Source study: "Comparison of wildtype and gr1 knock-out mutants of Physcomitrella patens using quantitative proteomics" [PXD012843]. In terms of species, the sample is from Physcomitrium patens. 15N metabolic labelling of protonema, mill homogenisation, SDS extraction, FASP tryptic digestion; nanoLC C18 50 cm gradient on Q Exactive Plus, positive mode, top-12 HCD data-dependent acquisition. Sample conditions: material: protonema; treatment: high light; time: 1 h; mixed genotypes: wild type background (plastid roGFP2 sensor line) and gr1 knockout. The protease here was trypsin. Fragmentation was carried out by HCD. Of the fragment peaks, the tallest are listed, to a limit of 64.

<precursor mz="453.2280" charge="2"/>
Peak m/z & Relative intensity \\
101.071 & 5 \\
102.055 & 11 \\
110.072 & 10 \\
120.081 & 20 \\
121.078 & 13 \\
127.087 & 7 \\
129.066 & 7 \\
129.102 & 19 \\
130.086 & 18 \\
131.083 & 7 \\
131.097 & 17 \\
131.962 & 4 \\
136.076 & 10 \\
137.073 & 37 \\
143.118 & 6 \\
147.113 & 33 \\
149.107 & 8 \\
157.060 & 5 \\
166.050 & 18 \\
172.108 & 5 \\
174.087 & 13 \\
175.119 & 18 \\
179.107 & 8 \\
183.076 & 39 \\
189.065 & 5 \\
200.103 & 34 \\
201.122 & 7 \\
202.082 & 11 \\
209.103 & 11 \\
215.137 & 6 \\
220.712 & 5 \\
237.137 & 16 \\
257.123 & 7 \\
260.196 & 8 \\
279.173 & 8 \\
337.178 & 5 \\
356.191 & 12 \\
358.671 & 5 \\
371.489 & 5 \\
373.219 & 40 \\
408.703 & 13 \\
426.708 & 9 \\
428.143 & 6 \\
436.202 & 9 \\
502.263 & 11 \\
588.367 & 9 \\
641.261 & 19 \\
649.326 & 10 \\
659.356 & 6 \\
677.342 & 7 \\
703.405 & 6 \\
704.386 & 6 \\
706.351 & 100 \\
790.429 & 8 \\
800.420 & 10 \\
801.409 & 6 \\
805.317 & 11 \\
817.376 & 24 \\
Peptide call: AQGFEPTR
ID confidence: secure, 99%
Molecular formula: C39H60N12O13
Monoisotopic mass: 904.4403 Da
Precursor mass error: +1.3 ppm
Backbone bonds with an ion: 5 of 7
From protein: N-acyl-aliphatic-L-amino acid amidohydrolase (LOC112284932, A9S286)
Order not shown by the fragments: A1-Q2, P6-T7
Peaks accounted for: y6 (706.351), y3 (373.219), b2-NH3 (183.076), b2 (200.103), y7-NH3 (817.376), imm(F) (120.081), y1 (175.119), y7-H2O(2+) (408.703), y3-NH3 (356.191), y4 (502.263), imm(E) (102.055), y5 (649.326), b3 (257.123), a2 (172.108), imm(Q) (101.071)